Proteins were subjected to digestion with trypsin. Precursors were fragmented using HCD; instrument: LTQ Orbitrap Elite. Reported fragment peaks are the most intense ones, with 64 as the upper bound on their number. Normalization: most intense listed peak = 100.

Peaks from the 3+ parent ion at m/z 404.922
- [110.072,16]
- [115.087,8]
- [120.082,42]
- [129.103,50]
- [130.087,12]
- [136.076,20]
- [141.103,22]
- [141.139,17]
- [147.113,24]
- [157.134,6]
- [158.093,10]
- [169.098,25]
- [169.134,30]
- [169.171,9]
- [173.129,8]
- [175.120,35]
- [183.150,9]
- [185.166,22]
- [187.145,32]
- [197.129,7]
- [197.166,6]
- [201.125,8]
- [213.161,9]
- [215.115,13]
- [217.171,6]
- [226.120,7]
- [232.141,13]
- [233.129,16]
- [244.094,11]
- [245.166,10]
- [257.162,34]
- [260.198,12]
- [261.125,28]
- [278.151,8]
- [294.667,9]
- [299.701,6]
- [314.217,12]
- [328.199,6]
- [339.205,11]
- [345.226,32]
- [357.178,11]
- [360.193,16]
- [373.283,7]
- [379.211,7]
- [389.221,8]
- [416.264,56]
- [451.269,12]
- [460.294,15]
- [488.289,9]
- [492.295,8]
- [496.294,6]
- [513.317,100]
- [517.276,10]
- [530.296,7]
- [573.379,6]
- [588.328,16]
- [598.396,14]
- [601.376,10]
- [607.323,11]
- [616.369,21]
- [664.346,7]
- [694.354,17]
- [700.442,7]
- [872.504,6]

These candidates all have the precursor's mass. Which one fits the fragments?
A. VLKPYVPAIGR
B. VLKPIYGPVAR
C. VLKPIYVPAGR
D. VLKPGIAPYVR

Choice A, VLKPYVPAIGR. Matched b and y fragment ions: 10 for A, 4 for B, 4 for C and 3 for D.

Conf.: near certain
Peaks accounted for: {"175.120": "y1 +R", "232.141": "y2 +G", "345.226": "y3 +I", "416.264": "y4 +A", "513.317": "y5 +P", "257.162": "y5^2+", "872.504": "y8 +PYV", "213.161": "b2 +VL", "601.376": "b5 +KPY", "700.442": "b6 +V", "158.093": "y1-NH3", "215.115": "y2-NH3", "328.199": "y3-NH3", "496.294": "y5-NH3", "492.295": "y9-NH3^2+", "185.166": "a2", "573.379": "a5", "339.205": "int PAIG", "360.193": "int PYV", "389.221": "int KPY", "488.289": "int KPYV", "136.076": "immonium Y"}